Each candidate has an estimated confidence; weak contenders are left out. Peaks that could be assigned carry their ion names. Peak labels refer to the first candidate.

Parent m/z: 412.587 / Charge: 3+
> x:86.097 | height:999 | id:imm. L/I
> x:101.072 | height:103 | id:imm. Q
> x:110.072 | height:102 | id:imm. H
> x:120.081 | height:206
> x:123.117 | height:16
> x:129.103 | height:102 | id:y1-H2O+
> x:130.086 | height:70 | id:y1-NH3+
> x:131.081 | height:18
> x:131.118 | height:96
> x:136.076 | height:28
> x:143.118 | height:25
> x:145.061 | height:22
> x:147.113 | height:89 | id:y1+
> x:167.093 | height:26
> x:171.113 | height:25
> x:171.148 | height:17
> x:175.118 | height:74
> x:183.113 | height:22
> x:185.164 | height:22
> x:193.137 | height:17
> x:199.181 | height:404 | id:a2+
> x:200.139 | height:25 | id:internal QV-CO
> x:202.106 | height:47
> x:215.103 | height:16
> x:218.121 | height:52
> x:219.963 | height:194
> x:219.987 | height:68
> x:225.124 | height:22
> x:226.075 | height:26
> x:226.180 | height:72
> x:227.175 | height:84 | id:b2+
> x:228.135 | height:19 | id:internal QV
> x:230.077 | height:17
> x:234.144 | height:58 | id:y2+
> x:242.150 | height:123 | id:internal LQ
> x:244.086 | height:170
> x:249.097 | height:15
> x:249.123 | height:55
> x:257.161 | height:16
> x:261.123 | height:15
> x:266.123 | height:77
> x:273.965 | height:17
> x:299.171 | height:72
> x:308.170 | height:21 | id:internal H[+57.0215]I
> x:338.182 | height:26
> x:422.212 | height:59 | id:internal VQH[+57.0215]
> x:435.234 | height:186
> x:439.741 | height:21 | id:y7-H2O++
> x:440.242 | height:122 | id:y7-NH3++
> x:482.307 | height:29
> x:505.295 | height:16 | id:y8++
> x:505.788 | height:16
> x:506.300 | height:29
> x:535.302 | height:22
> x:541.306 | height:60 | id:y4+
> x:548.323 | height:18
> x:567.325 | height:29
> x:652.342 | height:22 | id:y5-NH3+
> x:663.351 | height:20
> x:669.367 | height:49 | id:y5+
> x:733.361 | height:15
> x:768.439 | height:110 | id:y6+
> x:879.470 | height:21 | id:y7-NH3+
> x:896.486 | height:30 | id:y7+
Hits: {"LLLQVQH[+57.0215]ISK": 0.75}

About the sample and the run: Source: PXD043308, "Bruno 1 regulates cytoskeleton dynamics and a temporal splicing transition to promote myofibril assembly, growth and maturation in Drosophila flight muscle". Sample: Drosophila melanogaster. Sample details: material: flight muscle. The proteins underwent trypsin digestion. Instrument used: Q Exactive HF. Fragmentation used: HCD.